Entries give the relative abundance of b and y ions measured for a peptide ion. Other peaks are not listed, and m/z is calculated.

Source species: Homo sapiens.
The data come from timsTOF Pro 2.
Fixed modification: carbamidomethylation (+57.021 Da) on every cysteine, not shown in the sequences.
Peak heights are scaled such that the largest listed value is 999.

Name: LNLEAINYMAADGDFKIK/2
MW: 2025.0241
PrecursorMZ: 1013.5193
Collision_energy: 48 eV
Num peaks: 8
541.298 999 b5+
654.382 373 b6+
768.425 716 b7+
1095.550 835 y10+
1133.566 432 b10+
1204.603 328 b11+
1258.614 954 y11+
1372.657 805 y12+

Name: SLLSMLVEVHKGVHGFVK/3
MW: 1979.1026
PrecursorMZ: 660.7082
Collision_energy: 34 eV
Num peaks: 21
201.123 553 b2+
401.239 266 b4+
450.271 298 y4+
504.791 393 y9++
532.280 181 b5+
554.325 367 y10++
587.330 430 y5+
618.846 303 y11++
619.352 537 b11++
645.364 229 b6+
668.380 478 y12++
724.922 505 y13++
743.420 282 y7+
744.432 260 b7+
790.443 627 y14++
833.958 999 y15++
871.515 441 y8+
890.501 930 y16++
1008.574 202 y9+
1107.642 393 y10+
1335.753 388 y12+

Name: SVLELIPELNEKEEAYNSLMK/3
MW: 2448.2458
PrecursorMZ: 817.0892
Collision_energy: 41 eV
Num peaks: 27
278.153 329 y2+
300.192 337 b3+
391.237 241 y3+
429.234 404 b4+
478.269 225 y4+
542.318 999 b5+
592.312 179 y5+
606.800 400 y10++
655.403 291 b6+
671.321 475 y11++
728.343 291 y12++
755.376 262 y6+
784.885 524 y13++
826.413 158 y7+
849.406 129 y14++
881.498 154 b8+
897.933 803 y15++
954.475 350 y16++
955.455 475 y8+
1011.017 279 y17++
1075.538 533 y18++
1084.498 46 y9+
1132.080 487 y19++
1212.593 187 y10+
1341.635 250 y11+
1455.678 212 y12+
1568.762 79 y13+

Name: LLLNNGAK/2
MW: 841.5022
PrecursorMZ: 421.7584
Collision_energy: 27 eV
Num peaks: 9
218.150 161 y2+
275.171 164 y3+
389.214 221 y4+
454.302 106 b4+
503.257 231 y5+
616.341 999 y6+
625.367 257 b6+
696.404 195 b7+
729.425 394 y7+

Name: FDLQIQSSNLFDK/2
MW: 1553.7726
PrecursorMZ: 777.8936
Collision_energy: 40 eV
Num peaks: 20
262.140 333 y2+
263.103 636 b2+
376.187 478 b3+
409.208 472 y3+
504.245 533 b4+
522.292 303 y4+
617.329 351 b5+
636.335 460 y5+
723.367 442 y6+
745.388 587 b6+
810.399 866 y7+
938.458 987 y8+
1033.495 357 b9+
1051.542 999 y9+
1146.579 321 b10+
1179.600 309 y10+
1292.684 327 y11+
1293.647 127 b11+
1407.711 309 y12+
1408.674 145 b12+

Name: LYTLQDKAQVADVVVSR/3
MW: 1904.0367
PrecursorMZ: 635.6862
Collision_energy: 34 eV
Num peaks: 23
277.155 365 b2+
361.219 503 y3+
378.202 317 b3+
460.288 500 y4+
467.256 476 b8++
491.286 258 b4+
531.285 361 b9++
559.356 270 y5+
586.343 365 y11++
643.857 559 y12++
674.383 389 y6+
707.886 880 y13++
745.420 896 y7+
764.428 567 y14++
814.952 999 y15++
844.489 198 y8+
896.484 198 y16++
933.504 214 b8+
972.547 234 y9+
1043.584 519 y10+
1061.563 182 b9+
1171.679 242 y11+
1286.706 123 y12+

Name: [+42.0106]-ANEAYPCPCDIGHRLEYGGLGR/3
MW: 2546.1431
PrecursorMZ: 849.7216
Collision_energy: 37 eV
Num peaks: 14
357.140 337 b3+
428.178 939 b4+
579.312 94 y10++
591.241 137 b5+
664.365 218 y12++
751.373 282 y7+
850.420 94 y15++
864.457 188 y8+
930.436 278 y16++
978.962 999 y17++
1060.494 410 y18++
1096.012 350 y19++
1105.408 162 b9+
1390.540 209 b12+

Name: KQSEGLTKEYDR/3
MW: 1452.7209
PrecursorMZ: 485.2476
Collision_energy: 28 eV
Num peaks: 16
406.201 178 y6++
453.209 248 y3+
462.743 446 y7++
491.254 439 y8++
530.257 271 b5+
555.775 278 y9++
582.252 999 y4+
599.291 419 y10++
643.341 285 b6+
663.320 248 y11++
710.347 261 y5+
744.389 208 b7+
811.394 30 y6+
924.479 174 y7+
981.500 261 y8+
1110.543 168 y9+

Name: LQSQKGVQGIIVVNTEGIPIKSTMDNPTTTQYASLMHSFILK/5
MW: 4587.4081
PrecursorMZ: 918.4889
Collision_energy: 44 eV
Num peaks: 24
457.241 472 b4+
463.756 754 b9++
520.298 368 b10++
573.821 380 y10++
576.840 619 b11++
607.381 208 y5+
744.440 368 y6+
869.484 484 b8+
875.481 392 y7+
876.486 533 b17++
919.479 502 y16++
926.505 527 b9+
933.028 858 b18++
976.501 429 y17++
988.565 141 y8+
1039.589 67 b10+
1075.597 999 y9+
1099.535 454 y19++
1146.634 545 y10+
1152.674 331 b11+
1193.574 349 y21++
1309.697 153 y11+
1362.690 153 y24++
1538.804 55 y13+